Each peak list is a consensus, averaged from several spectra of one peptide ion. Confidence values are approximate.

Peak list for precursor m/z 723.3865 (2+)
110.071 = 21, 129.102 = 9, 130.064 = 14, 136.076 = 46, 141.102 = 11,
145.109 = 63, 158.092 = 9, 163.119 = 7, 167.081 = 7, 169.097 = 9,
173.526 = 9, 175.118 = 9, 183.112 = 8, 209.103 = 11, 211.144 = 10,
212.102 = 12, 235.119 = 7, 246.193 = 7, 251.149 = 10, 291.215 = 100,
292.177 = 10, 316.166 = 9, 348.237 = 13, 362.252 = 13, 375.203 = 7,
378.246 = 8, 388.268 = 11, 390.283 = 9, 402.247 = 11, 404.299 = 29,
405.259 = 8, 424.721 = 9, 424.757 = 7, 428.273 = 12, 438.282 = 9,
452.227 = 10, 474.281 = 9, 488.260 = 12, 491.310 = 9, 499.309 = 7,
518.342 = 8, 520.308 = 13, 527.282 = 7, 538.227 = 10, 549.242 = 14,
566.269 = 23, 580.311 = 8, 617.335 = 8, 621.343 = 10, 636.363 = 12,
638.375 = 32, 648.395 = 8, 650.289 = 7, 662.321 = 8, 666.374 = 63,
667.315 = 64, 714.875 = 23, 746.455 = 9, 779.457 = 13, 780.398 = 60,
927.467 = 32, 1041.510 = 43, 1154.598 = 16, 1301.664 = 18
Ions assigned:
immonium Y 136.076
intact tag 145.109
y(1)-NH3 158.092
y(1) 175.118
b(1) 292.177
int(LNF) 375.203
b(2) 405.259
y(3) 452.227
a(3) 491.310
y(4)-NH3 549.242
y(4) 566.269
a(4) 638.375
y(5)-NH3 650.289
b(4) 666.374
y(5) 667.315
precursor-NH3²⁺ 714.875
b(5) 779.457
y(6) 780.398
y(7) 927.467
y(8) 1041.510
y(9) 1154.598
Assignment: [iTRAQ4plex]-FLNFLTNYNR 0.99
Theoretical neutral mass: 1444.7585 Da
Order taken from the database: Y8-N9

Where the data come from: Origin (species): Plasmodium falciparum. The data were collected using HCD fragmentation.